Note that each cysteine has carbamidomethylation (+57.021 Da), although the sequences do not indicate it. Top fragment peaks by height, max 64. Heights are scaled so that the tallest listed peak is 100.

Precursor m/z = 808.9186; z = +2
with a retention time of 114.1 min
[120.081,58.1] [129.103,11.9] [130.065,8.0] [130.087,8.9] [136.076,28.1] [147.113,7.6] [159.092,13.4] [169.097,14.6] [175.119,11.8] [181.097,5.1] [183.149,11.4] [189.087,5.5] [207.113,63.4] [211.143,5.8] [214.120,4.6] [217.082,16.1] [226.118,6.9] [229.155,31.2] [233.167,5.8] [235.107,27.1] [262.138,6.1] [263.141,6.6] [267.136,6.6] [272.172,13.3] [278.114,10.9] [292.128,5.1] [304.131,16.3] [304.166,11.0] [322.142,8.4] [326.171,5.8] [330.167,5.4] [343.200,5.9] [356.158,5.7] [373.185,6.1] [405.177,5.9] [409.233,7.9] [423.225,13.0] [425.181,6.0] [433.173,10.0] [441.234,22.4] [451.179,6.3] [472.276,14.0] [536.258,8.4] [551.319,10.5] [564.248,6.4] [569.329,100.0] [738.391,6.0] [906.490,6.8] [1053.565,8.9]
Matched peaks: 147.11: y1 +K | 262.14: y2 +D | 472.28: y4 +PL | 569.33: y5 +P | 906.49: y8 +LSH | 1053.57: y9 +F | 235.11: b2 +SF | 322.14: b3 +S | 451.18: b4 +E | 129.10: y1-18 | 130.09: y1-17 | 551.32: y5-18 | 304.13: b3-18 | 433.17: b4-18 | 207.11: a2 | 183.15: int(PL-28) | 189.09: int(SE-28) | 211.14: int(PL) | 217.08: int(SE) | 326.17: int(PLD) | 330.17: int(SEL) | 423.23: int(PPLD) | 120.08: Imm-F
Proposed sequence: SFSELFLSHPPLDK
Assignment confidence: 99%
Close rivals: n/a
From protein: Protease HtpX (htpX, B4ETJ0)

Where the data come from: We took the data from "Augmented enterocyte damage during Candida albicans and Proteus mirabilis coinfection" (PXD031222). Species listed for the study: Candida albicans and Proteus mirabilis HI4320. Experimental condition: strain: HI4320; medium: KBM cell culture medium; treatment: none (unconditioned medium); time: 5 h. Digestion of the proteins employed trypsin. The peptides were measured on Q Exactive HF.